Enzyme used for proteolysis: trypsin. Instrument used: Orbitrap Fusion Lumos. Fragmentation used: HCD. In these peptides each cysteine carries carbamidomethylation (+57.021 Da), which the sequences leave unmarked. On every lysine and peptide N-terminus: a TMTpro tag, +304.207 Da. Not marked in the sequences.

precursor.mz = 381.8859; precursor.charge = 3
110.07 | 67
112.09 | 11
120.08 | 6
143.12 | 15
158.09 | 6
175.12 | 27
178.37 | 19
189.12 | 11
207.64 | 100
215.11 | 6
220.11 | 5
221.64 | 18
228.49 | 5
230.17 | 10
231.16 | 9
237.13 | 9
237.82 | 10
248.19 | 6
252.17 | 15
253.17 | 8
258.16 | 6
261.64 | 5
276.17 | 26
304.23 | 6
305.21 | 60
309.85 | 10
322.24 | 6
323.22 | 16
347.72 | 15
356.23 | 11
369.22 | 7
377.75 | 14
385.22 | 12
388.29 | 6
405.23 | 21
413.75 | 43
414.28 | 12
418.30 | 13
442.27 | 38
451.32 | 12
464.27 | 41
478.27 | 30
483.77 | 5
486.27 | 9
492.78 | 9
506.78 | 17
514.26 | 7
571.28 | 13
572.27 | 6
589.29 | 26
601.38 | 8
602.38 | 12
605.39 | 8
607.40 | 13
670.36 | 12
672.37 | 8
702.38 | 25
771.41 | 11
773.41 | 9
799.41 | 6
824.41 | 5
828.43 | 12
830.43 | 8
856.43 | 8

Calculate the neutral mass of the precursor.
(m/z − 1.00728) × 3 = 1142.636 Da.

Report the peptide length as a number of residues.
The peptide is 7 residues long.

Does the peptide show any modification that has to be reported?
The answer is no.

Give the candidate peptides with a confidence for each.
HLRDEGL
P(correct): 0.99
Alternatives: none

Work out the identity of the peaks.
immonium H at 110.07; whole tag at 305.21; b4^2 at 413.75; b1 at 442.27; b5^2 at 478.27; y5 at 589.29; y6 at 702.38; b4-NH3^2 at 405.23; b1^2 at 221.64; b6^2 at 506.78; b3-NH3^2 at 347.72; y5-H2O at 571.28; a1 at 414.28; internal LRD at 385.22; y2 at 189.12; immonium R-NH3 at 112.09; b3^2 at 356.23; internal LRDE at 514.26; y5-NH3 at 572.27